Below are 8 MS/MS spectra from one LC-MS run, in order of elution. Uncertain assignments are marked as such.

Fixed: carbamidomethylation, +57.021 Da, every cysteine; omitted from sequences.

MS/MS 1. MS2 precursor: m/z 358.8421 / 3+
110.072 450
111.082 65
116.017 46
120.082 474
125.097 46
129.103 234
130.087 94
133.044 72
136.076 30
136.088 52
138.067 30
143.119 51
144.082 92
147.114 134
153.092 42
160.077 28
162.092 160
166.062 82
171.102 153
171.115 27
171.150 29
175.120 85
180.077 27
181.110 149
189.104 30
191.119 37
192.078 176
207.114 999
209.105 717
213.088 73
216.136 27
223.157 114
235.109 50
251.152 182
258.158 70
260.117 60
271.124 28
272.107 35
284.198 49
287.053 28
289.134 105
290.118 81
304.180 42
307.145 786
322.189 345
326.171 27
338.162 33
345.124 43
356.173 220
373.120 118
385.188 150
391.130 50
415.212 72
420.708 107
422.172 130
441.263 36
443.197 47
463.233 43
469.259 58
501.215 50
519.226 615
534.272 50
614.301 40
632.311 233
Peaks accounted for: 147.114 (y1 +K), 307.145 (y2 +C), 422.172 (y3 +D), 519.226 (y4 +P), 260.117 (y4++), 632.311 (y5 +L), 385.188 (y6++ +H), 420.708 (y7++ +A), 235.109 (b2 +SF), 129.103 (y1-H2O), 130.087 (y1-NH3), 289.134 (y2-H2O), 290.118 (y2-NH3), 501.215 (y4-H2O), 614.301 (y5-H2O), 207.114 (a2), 181.110 (AH-CO internal), 209.105 (AH internal), 213.088 (PD internal), 223.157 (HL-CO internal), 251.152 (HL internal), 322.189 (AHL internal), 326.171 (LPD internal), 356.173 (FAH internal), 373.120 (PDC internal), 463.233 (HLPD internal), 469.259 (FAHL internal), 110.072 (H immonium), 120.082 (F immonium), 133.044 (C(cam) immonium)
Proposed peptides:
1. SFAHLPDCK	99%
Explained intensity: 78%
Backbone bonds with an ion: 7 of 8

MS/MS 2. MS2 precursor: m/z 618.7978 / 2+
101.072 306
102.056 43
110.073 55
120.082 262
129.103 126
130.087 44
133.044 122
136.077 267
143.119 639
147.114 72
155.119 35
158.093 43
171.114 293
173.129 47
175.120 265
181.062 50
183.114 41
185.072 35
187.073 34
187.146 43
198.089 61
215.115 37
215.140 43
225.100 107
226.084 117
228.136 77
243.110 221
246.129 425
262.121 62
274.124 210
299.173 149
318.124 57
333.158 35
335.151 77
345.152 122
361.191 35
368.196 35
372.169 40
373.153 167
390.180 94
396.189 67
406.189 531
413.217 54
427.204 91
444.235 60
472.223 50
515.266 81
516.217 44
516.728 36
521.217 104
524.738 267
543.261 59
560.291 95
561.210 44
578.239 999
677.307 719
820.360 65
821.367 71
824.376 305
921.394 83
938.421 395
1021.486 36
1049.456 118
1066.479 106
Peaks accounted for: 175.120 (y1 +R), 335.151 (y2 +C), 406.189 (y3 +A), 521.217 (y4 +D), 578.239 (y5 +G), 677.307 (y6 +V), 824.376 (y7 +F), 938.421 (y8 +N), 1066.479 (y9 +Q), 171.114 (b2 +AV), 299.173 (b3 +Q), 413.217 (b4 +N), 560.291 (b5 +F), 158.093 (y1-NH3), 318.124 (y2-NH3), 561.210 (y5-NH3), 921.394 (y8-NH3), 1049.456 (y9-NH3), 524.738 (y9-H2O++), 396.189 (b4-NH3), 543.261 (b5-NH3), 143.119 (a2), 187.073 (DA internal), 215.115 (QN-CO internal), 228.136 (VQ internal), 243.110 (QN internal), 262.121 (NF internal), 361.191 (NFV internal), 390.180 (QNF internal), 101.072 (Q immonium), 120.082 (F immonium), 133.044 (C(cam) immonium)
Proposed peptides:
1. AVQNFVGDACR	99%
Explained intensity: 71%
Backbone bonds with an ion: 9 of 10

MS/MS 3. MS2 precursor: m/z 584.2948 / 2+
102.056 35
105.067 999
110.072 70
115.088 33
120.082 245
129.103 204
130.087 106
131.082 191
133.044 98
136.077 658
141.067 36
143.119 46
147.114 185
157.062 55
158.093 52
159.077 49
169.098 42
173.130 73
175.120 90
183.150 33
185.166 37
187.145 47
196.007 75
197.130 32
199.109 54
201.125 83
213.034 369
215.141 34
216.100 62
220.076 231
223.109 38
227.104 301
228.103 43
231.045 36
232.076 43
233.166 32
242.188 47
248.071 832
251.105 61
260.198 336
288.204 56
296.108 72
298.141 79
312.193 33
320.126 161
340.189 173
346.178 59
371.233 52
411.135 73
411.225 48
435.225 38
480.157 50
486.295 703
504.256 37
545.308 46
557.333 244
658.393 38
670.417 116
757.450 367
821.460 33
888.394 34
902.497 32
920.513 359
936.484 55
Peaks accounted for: 147.114 (y1 +K), 260.198 (y2 +I), 486.295 (y4 +PQ[+0.9840]), 557.333 (y5 +A), 670.417 (y6 +L), 757.450 (y7 +S), 920.513 (y8 +Y), 248.071 (b2 +SC), 411.135 (b3 +Y), 129.103 (y1-H2O), 130.087 (y1-NH3), 242.188 (y2-H2O), 371.233 (y3-H2O), 902.497 (y8-H2O), 480.157 (b4-H2O), 220.076 (a2), 169.098 (AP internal), 173.130 (SL-CO internal), 199.109 (PQ[+0.9840]-CO internal), 201.125 (SL internal), 223.109 (YS-CO internal), 227.104 (PQ[+0.9840] internal), 251.105 (YS internal), 298.141 (APQ[+0.9840] internal), 340.189 (PQ[+0.9840]I internal), 411.225 (LAPQ[+0.9840] internal), 435.225 (YSLA internal), 133.044 (C(cam) immonium), 136.077 (Y immonium)
Proposed peptides:
1. SCYSLAPQ[+0.9840]IK	99%
Explained intensity: 63%
Backbone bonds with an ion: 7 of 9

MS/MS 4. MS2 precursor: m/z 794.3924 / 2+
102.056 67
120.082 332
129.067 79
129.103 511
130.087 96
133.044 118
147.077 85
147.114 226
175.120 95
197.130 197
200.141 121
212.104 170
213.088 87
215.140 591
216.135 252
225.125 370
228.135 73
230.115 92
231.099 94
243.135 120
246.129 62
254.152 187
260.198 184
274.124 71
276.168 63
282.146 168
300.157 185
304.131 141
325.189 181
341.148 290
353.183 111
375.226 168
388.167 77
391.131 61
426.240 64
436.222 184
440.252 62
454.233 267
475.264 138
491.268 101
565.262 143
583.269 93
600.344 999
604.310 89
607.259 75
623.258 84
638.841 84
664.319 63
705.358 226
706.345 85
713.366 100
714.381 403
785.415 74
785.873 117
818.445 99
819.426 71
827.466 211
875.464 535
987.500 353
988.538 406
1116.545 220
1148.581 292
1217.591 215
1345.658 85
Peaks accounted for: 147.114 (y1 +K), 260.198 (y2 +L), 375.226 (y3 +D), 600.344 (y5 +PQ), 714.381 (y6 +N), 827.466 (y7 +L), 987.500 (y8 +C), 1116.545 (y9 +E), 1217.591 (y10 +T), 1345.658 (y12 +GA), 243.135 (b2 +EL), 300.157 (b3 +G), 129.103 (y1-H2O), 130.087 (y1-NH3), 664.319 (y12-H2O++), 225.125 (b2-H2O), 282.146 (b3-H2O), 353.183 (b4-H2O), 454.233 (b5-H2O), 583.269 (b6-H2O), 102.056 (a1), 215.140 (a2), 785.873 (prec-NH3++), 129.067 (GA internal), 200.141 (LN-CO internal), 212.104 (NP internal), 213.088 (TE-H2O internal), 228.135 (LN internal), 230.115 (GAT internal), 231.099 (TE internal), 246.129 (CL-CO internal), 274.124 (CL internal), 325.189 (LNP internal), 341.148 (PQD internal), 388.167 (CLN internal), 391.131 (TEC internal), 133.044 (C(cam) immonium)
Proposed peptides:
1. ELGATECLNPQDLK	99%
Explained intensity: 63%
Backbone bonds with an ion: 11 of 13

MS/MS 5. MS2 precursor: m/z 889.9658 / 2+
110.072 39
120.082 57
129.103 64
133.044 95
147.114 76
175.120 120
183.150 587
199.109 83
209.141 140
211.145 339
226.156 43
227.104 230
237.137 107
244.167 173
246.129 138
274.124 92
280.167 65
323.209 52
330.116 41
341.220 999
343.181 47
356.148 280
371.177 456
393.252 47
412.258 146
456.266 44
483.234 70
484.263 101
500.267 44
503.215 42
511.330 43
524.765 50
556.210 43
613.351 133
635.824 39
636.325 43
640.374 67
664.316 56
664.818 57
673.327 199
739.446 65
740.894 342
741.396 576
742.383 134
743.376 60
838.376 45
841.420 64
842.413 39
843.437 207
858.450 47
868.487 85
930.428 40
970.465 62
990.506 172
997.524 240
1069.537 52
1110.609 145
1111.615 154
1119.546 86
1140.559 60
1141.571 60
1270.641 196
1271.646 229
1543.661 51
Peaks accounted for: 147.114 (y1 +K), 244.167 (y2 +P), 341.220 (y3 +P), 412.258 (y4 +A), 511.330 (y5 +V), 640.374 (y6 +E), 739.446 (y7 +V), 868.487 (y8 +E), 997.524 (y9 +E), 1110.609 (y10 +I), 1270.641 (y11 +C), 635.824 (y11++), 740.894 (y13++ +PL), 129.103 (y1-H2O), 226.156 (y2-H2O), 323.209 (y3-H2O), 371.177 (PLC internal), 484.263 (PLCI internal), 133.044 (C(cam) immonium), 636.325 (y11++ isotope), 741.396 (y13++ isotope), 1111.615 (y10 isotope), 1271.646 (y11 isotope)
Proposed peptides:
1. [+42.0106]-AGKPLCIEEVEVAPPK	85%
2. something unlisted	15%
Explained intensity: 51%
Backbone bonds with an ion: 12 of 15

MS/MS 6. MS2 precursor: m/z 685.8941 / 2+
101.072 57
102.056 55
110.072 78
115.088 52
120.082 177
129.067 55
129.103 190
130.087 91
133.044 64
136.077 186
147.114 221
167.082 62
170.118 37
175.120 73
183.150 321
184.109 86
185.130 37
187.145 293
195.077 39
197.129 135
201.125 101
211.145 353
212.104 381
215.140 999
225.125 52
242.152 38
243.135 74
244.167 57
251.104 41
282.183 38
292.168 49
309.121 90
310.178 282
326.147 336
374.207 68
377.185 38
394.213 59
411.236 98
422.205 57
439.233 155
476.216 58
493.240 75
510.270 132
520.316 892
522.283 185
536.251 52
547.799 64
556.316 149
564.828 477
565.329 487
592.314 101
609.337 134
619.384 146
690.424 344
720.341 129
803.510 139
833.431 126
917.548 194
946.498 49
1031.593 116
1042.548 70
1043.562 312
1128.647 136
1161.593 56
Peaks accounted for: 147.114 (y1 +K), 310.178 (y2 +Y), 520.316 (y4 +PL), 619.384 (y5 +V), 690.424 (y6 +A), 803.510 (y7 +L), 917.548 (y8 +N), 1031.593 (y9 +N), 1128.647 (y10 +P), 564.828 (y10++), 243.135 (b2 +Q[+0.9840]I), 129.103 (y1-H2O), 130.087 (y1-NH3), 292.168 (y2-H2O), 556.316 (y10-NH3++), 225.125 (b2-H2O), 102.056 (a1), 215.140 (a2), 183.150 (IP-CO internal), 184.109 (PN-CO internal), 185.130 (LA internal), 197.129 (VP internal), 211.145 (IP internal), 212.104 (PN internal), 326.147 (PNN internal), 374.207 (PLY internal), 439.233 (IPNN internal), 510.270 (PNNLA internal), 609.337 (PNNLAV internal), 136.077 (Y immonium), 565.329 (y10++ isotope)
Proposed peptides:
1. Q[+0.9840]IPNNLAVPLYK	99%
Explained intensity: 72%
Backbone bonds with an ion: 9 of 11

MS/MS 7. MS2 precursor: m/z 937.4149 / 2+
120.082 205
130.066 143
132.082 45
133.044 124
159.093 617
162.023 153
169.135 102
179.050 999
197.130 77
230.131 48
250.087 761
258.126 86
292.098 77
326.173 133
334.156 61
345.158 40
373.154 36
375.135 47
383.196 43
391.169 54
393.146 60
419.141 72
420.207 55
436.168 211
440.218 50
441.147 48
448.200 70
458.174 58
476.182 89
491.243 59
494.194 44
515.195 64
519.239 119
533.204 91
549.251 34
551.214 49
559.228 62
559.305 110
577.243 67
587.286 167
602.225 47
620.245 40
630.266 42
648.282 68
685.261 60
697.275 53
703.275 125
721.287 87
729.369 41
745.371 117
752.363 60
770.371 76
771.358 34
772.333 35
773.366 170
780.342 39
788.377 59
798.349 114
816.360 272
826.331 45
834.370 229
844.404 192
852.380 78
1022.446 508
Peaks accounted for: 179.050 (y1 +C), 250.087 (y2 +A), 436.168 (y3 +W), 697.275 (y6 +GGF), 826.331 (y7 +E), 1022.446 (y9 +PV), 292.098 (b3 +SGM[+15.9949]), 393.146 (b4 +T), 494.194 (b5 +T), 551.214 (b6 +G), 852.380 (b9 +STL), 375.135 (b4-H2O), 476.182 (b5-H2O), 533.204 (b6-H2O), 721.287 (b8-H2O), 834.370 (b9-H2O), 169.135 (PV-CO internal), 197.130 (PV internal), 230.131 (WA-CO internal), 258.126 (WA internal), 326.173 (PVE internal), 334.156 (FW internal), 383.196 (PVEG internal), 440.218 (PVEGG internal), 448.200 (GGFW internal), 587.286 (PVEGGF internal), 120.082 (F immonium), 133.044 (C(cam) immonium), 159.093 (W immonium)
Proposed peptides:
1. SGM[+15.9949]TTGSTLPVEGGFWAC	99%
Explained intensity: 65%
Backbone bonds with an ion: 10 of 17

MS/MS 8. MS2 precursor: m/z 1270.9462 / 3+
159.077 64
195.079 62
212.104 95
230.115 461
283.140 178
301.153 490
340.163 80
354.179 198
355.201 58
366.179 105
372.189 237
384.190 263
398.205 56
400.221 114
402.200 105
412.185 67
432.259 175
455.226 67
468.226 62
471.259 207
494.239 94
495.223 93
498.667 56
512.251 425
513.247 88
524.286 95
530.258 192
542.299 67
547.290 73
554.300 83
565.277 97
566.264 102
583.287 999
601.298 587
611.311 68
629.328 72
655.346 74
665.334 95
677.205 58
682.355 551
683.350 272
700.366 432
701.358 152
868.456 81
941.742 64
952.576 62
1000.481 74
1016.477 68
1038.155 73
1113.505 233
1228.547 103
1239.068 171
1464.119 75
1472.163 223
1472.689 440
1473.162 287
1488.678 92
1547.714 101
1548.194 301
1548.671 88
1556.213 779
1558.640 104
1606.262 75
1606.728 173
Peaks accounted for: 432.259 (y4), 547.290 (y5 +D), 1113.505 (y9), 1228.547 (y10 +N[+0.9840]), 1488.678 (y12 +FI), 1472.163 (y24++), 1556.213 (y26++ +PA), 159.077 (b2 +SA), 230.115 (b3 +A), 301.153 (b4 +A), 402.200 (b5 +T), 530.258 (b6 +Q), 601.298 (b7 +A), 700.366 (b8 +V), 868.456 (b10 +PA), 1547.714 (y26-NH3++), 212.104 (b3-H2O), 283.140 (b4-H2O), 384.190 (b5-H2O), 512.251 (b6-H2O), 583.287 (b7-H2O), 682.355 (b8-H2O), 340.163 (PNQ internal), 354.179 (QQP internal), 372.189 (AATQ internal), 400.221 (TQAV internal), 468.226 (PNQQ internal), 565.277 (PNQQP internal)
Proposed peptides:
1. SAAATQAVPAPNQQPEVFCNQIFIN[+0.9840]NEWHDAVSR	80%
2. something unlisted	20%

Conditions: Sample organism: Homo sapiens. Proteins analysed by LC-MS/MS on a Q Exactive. Conditions of this sample: method: Q Exactive, LC-MS/MS. MS2 fragmentation method: HCD.